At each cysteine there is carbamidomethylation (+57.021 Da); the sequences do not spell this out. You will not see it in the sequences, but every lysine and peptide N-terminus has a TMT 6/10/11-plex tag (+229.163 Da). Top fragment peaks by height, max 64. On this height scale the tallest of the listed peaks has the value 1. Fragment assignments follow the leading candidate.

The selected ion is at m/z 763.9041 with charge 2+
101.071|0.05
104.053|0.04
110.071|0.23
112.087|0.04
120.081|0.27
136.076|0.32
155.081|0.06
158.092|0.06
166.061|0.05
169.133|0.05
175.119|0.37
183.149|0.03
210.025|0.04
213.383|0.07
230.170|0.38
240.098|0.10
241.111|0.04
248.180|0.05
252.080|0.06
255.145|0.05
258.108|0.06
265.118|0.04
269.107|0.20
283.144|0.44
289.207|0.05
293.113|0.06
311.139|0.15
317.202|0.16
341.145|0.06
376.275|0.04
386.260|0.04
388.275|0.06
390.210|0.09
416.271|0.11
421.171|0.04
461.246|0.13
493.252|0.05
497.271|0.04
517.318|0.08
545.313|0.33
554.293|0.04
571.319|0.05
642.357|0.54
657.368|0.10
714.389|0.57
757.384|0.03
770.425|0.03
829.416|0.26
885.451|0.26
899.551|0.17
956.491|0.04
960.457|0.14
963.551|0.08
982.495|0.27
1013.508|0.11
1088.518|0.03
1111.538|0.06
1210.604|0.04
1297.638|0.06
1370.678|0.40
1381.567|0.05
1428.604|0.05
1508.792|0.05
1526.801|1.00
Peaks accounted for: y_1 at 175.119 | y_5 at 571.319 | y_7 at 757.384 | y_9 at 982.495 | y_10 at 1111.538 | y_11 at 1210.604 | b_1 at 317.202 | b_2 at 416.271 | b_3 at 545.313 | b_5 at 770.425 | b_6 at 885.451 | b_7 at 956.491 | b_8 at 1013.508 | y_1-NH3 at 158.092 | y_4-NH3 at 497.271 | y_5-NH3 at 554.293 | a_1 at 289.207 | a_2 at 388.275 | a_3 at 517.318 | precursor at 1526.801 | int. PQD at 341.145 | imm. Q at 101.071 | imm. R-NH3 at 112.087 | whole tag at 230.170
Candidate: SVEPQDAGPLER
Confidence: 0.99
Modifications: only the fixed ones
Molecular formula: C62[13C]4H108N17[15N]O23
Monoisotopic mass: 1525.7939 Da
Precursor mass error: -0.2 ppm
Explained intensity: 41%
Backbone bonds with an ion: 8 of 11
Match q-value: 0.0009
From protein: Opioid growth factor receptor (OGFR, Q9NZT2)
Protein positions: 349-360
Observed mass: 1525.794 Da
Stretches of unproven order: P4-Q5, P9-E11

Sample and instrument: Sampled organism(s): Homo sapiens. Recorded for this sample: material: esophageal biopsy; multiplexed: Barrett's esophagus, paired adjacent normal and non-Barrett's control biopsies. Digestion: trypsin. What were the spectra measured on? Q Exactive HF-X. These are deconvoluted peaks, so an ion of higher charge, the precursor included, can appear at its 1+ m/z.